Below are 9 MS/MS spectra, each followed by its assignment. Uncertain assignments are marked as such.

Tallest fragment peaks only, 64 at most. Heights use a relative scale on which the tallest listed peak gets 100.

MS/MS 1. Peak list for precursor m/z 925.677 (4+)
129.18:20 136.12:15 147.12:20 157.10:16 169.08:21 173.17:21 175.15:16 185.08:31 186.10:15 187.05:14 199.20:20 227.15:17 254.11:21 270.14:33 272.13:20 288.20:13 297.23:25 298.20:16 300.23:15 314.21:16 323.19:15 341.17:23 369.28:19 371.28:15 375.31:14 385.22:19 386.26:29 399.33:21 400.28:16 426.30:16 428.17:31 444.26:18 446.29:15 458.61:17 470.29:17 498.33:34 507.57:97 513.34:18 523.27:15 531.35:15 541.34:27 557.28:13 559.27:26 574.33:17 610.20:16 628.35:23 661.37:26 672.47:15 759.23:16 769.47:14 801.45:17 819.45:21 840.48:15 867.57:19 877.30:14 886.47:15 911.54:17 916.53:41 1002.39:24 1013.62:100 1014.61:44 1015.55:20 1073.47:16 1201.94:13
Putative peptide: unknown

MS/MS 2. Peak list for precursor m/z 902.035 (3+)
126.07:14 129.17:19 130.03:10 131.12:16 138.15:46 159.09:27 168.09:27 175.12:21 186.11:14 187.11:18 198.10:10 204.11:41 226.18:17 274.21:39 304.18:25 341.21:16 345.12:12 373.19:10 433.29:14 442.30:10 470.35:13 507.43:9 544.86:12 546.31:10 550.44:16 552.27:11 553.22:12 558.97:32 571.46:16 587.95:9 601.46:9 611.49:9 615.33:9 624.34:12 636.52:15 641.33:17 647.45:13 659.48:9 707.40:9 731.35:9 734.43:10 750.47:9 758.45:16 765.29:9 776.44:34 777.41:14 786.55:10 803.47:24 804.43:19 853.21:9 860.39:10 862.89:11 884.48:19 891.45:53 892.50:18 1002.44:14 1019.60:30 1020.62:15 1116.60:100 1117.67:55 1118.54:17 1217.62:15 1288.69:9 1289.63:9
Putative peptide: no reliable match

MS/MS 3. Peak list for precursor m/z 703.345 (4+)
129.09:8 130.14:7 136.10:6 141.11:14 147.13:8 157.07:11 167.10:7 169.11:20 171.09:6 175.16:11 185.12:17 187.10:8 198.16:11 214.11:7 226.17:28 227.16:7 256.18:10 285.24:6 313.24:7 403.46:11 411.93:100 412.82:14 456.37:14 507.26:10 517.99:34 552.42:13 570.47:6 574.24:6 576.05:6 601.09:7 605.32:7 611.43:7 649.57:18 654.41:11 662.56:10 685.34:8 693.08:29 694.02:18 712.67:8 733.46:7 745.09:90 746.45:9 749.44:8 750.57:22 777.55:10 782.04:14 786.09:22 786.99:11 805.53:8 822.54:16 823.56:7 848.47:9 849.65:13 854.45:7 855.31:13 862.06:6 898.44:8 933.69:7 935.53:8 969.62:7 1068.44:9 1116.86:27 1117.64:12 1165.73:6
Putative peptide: APSPQPGLGSIHADSPPS[Phospho]PDPIRPPSR
Posterior probability: 0.95
Alternatives: -
Peak annotations: 175.16 (y1); 456.37 (y4); 822.54 (y7); 411.93 (y7^2); 517.99 (y9^2); 1165.73 (y22^2); 169.11 (b2); 256.18 (b3); 157.07 (y1-H2O); 552.42 (y10-H3PO4^2); 601.09 (y11-H3PO4^2); 693.08 (y13-H3PO4^2); 750.57 (y14-H3PO4^2); 854.45 (y16-H3PO4^2); 141.11 (a2); 745.09 (y21^3 or y22-H3PO4^3); 777.55 (y22^3 or a9); 786.09 (y15-H3PO4^2 or b23^3); 1116.86 (y22-H3PO4^2 or y21^2); 823.56 (y7 isotope)

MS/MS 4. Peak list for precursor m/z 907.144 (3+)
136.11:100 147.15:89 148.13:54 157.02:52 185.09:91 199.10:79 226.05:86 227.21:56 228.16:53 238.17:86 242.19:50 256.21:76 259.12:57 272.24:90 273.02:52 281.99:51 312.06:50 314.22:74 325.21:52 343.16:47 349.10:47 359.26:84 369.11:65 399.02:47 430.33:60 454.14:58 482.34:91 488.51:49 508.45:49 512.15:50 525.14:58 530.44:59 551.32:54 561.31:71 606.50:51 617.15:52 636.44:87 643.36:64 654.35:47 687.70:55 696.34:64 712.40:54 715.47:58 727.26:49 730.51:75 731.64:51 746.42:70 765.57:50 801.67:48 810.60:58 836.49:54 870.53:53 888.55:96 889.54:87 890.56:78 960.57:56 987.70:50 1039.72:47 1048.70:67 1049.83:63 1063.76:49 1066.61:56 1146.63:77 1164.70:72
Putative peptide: LLVRPTS[Phospho]SETPSAAELVSAIEELVK
Posterior probability: 0.40
Alternatives: LLVRPT[Phospho]SSETPSAAELVSAIEELVK, 0.25; LLVRPTSS[Phospho]ETPSAAELVSAIEELVK, 0.25; LLVRPTSSET[Phospho]PSAAELVSAIEELVK, 0.05
The fragments leave the site open.
Peak annotations, assuming the first: 147.15 (y1); 359.26 (y3); 730.51 (y6); 888.55 (y8); 987.70 (y9); 482.34 (b4); 1164.70 (b10); 810.60 (b15^2); 836.49 (b8-H3PO4); 1066.61 (b10-H3PO4)

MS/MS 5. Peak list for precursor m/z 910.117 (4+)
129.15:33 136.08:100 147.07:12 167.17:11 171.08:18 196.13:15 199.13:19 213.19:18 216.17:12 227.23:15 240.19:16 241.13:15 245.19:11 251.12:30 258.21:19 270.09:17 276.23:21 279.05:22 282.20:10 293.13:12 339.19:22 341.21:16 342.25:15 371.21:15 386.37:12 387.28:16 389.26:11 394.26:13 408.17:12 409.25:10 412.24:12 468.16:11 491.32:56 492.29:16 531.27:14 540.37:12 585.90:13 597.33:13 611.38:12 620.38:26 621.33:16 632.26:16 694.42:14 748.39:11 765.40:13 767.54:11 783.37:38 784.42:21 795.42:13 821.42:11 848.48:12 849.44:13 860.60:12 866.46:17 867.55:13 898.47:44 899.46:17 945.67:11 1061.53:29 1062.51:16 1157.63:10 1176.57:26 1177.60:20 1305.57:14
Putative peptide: no peptide assigned

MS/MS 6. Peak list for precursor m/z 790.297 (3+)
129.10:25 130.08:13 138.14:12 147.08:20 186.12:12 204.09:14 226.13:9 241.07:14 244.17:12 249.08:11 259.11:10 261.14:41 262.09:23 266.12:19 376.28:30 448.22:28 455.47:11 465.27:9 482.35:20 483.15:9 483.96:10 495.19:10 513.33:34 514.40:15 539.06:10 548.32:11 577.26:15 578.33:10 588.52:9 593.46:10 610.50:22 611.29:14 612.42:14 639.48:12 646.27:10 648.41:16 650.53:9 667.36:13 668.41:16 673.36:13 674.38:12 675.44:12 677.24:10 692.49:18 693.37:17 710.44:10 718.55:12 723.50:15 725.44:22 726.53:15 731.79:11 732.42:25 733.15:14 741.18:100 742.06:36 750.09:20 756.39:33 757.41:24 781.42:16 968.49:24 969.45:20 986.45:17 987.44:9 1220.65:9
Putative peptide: HQSEQGNQGQESDS[Phospho]EAEGEDK
Posterior probability: 0.50
Alternatives: HQSEQGNQGQES[Phospho]DSEAEGEDK, 0.50
The fragments leave the site open.
Peak annotations, assuming the first: 147.08 (y1); 448.22 (y4); 577.26 (y5); 648.41 (y6); 266.12 (b2); 482.35 (b4); 610.50 (b5); 667.36 (b6); 781.42 (b7); 455.47 (b8^2); 483.96 (b9^2); 129.10 (y1-H2O); 244.17 (y2-H2O); 249.08 (b2-NH3); 465.27 (b4-NH3)

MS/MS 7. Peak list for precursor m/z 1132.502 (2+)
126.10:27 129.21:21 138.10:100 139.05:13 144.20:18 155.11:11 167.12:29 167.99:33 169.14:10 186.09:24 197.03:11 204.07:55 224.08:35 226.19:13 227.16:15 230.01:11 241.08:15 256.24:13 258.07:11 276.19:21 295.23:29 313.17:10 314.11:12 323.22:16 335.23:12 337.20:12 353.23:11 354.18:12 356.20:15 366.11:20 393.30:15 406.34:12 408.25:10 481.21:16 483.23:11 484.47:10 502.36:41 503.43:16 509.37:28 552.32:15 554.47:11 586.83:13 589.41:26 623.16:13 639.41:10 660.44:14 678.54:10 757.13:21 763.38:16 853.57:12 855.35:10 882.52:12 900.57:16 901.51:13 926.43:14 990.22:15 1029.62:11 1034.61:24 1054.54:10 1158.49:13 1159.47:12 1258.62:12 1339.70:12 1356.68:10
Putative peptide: no peptide assigned

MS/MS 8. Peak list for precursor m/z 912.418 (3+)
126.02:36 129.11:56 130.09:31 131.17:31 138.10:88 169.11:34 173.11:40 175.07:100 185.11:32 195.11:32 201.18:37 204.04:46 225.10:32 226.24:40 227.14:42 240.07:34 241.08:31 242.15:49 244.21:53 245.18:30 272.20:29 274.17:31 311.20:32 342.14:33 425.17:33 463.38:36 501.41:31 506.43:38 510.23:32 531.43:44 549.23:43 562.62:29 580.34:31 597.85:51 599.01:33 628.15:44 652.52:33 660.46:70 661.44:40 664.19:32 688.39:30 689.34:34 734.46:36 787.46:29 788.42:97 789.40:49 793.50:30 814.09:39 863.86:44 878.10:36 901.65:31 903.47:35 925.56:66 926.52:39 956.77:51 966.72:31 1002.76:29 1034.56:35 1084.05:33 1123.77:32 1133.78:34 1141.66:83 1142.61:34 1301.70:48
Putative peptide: LQSATS[Phospho]HESMLTDLSEHQEVASVR
Posterior probability: 0.40
Alternatives: LQS[Phospho]ATSHESMLTDLSEHQEVASVR, 0.40; LQSAT[Phospho]SHESMLTDLSEHQEVASVR, 0.15
The fragments leave the site open.
Peak annotations, assuming the first: 175.07 (y1); 274.17 (y2); 531.43 (y5); 660.46 (y6); 788.42 (y7); 925.56 (y8); 1141.66 (y10); 901.65 (y16^2); 1034.56 (y18^2); 242.15 (b2); 501.41 (b5); 311.20 (b3-H2O); 787.46 (b7-H2O); 661.44 (y6 isotope); 789.40 (y7 isotope); 926.52 (y8 isotope); 1142.61 (y10 isotope)

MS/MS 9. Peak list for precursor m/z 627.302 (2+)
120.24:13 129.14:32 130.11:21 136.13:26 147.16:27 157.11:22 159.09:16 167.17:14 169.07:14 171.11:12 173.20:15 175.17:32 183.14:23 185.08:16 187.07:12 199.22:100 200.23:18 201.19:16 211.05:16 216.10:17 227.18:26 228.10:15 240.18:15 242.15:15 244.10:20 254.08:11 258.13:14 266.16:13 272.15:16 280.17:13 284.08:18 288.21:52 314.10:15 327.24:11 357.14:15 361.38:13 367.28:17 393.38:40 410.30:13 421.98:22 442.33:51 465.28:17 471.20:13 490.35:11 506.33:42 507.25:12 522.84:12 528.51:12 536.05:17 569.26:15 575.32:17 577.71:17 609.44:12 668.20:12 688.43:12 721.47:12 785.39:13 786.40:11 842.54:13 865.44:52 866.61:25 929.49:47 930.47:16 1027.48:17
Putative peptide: LISGPLS[Phospho]PM[Oxidation]SR
Posterior probability: 0.98
Alternatives: -
Peak annotations: 175.17 (y1); 506.33 (y4); 442.33 (y7^2); 1027.48 (y9); 227.18 (b2); 314.10 (b3); 157.11 (y1-H2O); 575.32 (y5-H3PO4); 288.21 (y5-H3PO4^2); 688.43 (y6-H3PO4); 785.39 (y7-H3PO4); 393.38 (y7-H3PO4^2); 842.54 (y8-H3PO4); 929.49 (y9-H3PO4); 199.22 (a2); 507.25 (y4 isotope); 930.47 (y9-H3PO4 isotope)

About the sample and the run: The sample was prepared from Mus musculus. The instrument was Orbitrap Fusion Lumos. MS2 resolution: low (0.5 m/z tolerance).